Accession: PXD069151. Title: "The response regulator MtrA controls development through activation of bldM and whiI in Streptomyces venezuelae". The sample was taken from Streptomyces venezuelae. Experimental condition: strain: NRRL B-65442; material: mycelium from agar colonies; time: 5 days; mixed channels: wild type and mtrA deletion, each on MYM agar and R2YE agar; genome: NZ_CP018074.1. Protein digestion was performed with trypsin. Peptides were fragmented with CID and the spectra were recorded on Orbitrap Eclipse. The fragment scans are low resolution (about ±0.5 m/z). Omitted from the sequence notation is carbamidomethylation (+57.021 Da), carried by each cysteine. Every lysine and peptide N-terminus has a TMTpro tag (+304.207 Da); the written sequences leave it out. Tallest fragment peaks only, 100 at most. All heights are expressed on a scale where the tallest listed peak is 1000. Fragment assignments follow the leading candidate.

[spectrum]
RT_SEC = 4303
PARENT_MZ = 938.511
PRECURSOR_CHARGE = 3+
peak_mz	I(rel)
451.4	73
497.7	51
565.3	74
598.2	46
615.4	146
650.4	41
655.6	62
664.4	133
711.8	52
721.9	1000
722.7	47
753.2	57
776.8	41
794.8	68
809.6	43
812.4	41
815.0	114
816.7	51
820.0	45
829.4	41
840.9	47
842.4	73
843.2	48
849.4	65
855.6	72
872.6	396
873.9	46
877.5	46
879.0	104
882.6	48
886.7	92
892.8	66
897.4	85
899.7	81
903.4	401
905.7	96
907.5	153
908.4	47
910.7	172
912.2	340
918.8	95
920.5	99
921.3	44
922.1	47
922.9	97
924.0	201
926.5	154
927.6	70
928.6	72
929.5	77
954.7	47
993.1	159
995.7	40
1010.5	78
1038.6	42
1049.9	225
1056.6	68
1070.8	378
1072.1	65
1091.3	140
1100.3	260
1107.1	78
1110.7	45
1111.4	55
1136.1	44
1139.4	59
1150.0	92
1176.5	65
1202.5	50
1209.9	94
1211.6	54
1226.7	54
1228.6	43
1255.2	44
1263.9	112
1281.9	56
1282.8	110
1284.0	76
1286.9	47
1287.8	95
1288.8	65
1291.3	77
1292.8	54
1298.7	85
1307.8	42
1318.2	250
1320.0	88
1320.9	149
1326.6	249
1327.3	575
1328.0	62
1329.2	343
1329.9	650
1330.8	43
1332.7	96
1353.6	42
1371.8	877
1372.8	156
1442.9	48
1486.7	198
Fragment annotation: 615.4 = y(5); 664.4 = b(7)²⁺; 721.9 = b(8)²⁺; 815.0 = b(10)²⁺; 829.4 = y(7); 872.6 = b(11)²⁺; 993.1 = b(13)²⁺; 1049.9 = b(14)²⁺; 1070.8 = y(9); 1091.3 = b(15)-H2O²⁺; 1100.3 = b(15)²⁺; 1110.7 = y(17)²⁺; 1263.9 = b(18)²⁺; 1371.8 = y(12); 1372.8 = y(12) M+1; 1442.9 = b(8); 1486.7 = y(13)
Proposed peptide: SAMTVTKN[Deamidated]GEDLQLTPTELR (firm, 99%)
Chemical formula: C108[13C]14H207N27[15N]4O41S; Theoretical neutral mass: 2812.5138 Da; Backbone bonds with an ion: 9 of 19; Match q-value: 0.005; Organism: Streptomyces venezuelae; Observed mass: 2812.511 Da; Order taken from the database: S1-M3, T4-K7, G9-E10, L12-Q13, P16-E18, L19-R20